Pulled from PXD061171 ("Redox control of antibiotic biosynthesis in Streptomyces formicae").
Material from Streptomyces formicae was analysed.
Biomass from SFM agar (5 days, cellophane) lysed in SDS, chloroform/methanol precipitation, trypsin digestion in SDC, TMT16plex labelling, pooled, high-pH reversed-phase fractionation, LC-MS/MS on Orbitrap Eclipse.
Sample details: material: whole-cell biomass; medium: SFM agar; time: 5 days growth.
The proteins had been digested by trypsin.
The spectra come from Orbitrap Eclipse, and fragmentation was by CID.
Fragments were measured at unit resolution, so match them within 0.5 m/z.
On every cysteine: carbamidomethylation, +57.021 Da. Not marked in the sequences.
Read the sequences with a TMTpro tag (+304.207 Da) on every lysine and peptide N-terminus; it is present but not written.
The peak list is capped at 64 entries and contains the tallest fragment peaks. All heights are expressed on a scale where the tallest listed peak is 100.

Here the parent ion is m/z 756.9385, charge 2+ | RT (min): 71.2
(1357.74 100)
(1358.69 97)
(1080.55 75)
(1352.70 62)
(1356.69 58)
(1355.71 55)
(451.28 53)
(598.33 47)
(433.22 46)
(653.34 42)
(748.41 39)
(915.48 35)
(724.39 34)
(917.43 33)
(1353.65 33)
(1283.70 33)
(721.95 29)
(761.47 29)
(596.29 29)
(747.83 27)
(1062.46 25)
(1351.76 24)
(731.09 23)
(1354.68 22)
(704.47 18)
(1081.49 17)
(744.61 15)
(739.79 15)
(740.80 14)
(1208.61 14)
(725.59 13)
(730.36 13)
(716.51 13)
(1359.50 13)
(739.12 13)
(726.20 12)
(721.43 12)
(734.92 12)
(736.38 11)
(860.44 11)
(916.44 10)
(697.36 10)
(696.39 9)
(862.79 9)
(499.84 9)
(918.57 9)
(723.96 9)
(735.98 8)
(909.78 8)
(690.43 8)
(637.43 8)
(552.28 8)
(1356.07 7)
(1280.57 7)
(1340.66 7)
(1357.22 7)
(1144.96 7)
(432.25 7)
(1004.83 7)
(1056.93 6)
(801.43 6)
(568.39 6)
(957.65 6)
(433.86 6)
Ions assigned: b1 = 433.22, y1 = 451.28, a2 = 568.39, b2 = 596.29, y2 = 598.33, b3 = 653.34, prec-18^2 = 747.83, y3 = 761.47, y4 = 860.44, b5 = 915.48, b5+i = 916.44, y5 = 917.43, y5+i = 918.57, b6 = 1062.46, y6 = 1080.55, y6+i = 1081.49
Best candidate: QYGVYFK (confidence 99%)
Elemental formula: C61[13C]14H111N11[15N]4O17
Precursor error: -0.6 ppm
Explained intensity: 34%
Bonds covered: 6 of 6